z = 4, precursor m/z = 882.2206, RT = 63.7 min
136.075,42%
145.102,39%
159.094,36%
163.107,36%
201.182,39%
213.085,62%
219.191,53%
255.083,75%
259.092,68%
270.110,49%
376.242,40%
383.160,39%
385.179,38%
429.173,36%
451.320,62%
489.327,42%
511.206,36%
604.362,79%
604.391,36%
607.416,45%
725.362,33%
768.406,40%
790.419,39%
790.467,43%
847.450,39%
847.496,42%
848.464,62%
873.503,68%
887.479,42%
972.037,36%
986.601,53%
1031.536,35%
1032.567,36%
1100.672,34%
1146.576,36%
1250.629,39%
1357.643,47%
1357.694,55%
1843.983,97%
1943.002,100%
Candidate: [iTRAQ8plex]-ALDWGPSGGPDLIVDDGGDATLLIHEGVK[iTRAQ8plex] [90%]
Modifications: an iTRAQ 8-plex tag on the N-terminus and an iTRAQ 8-plex tag on K29; Chemical formula: C143[13C]14H249N39[15N]2O50; Theoretical neutral mass: 3524.8612 Da; Mass error: -2.3 ppm; Matched intensity: 41%; Bond coverage: 11 of 28; Protein: Adenosylhomocysteinase (Ahy_B03g061767, A0A444ZRU7); Residues: 124-152; Neutral mass: 3524.853 Da; Order not fixed by the main ion series: A1-L2, W4-G5, P6-S7, G8-D11, D15-L23, H25-E26, G27-V28
Annotation: {"159.094": "W immonium", "270.110": "internal GPD", "451.320": "y1+", "489.327": "b2+", "604.362": "b3+", "607.416": "y3+", "847.450": "b5+", "873.503": "y5+", "972.037": "y16++", "986.601": "y6+", "1031.536": "b7+", "1357.694": "b11+", "1843.983": "y15+", "1943.002": "y16+"}

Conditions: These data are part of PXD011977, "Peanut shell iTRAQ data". Sample source (organism): Arachis hypogaea. Sample conditions: run type: fraction series; material: shell; extract: high-pH reversed-phase peptide fraction; itraq channels: mixed treatment conditions. The proteins had been digested by trypsin. Spectrometer: TripleTOF 5600.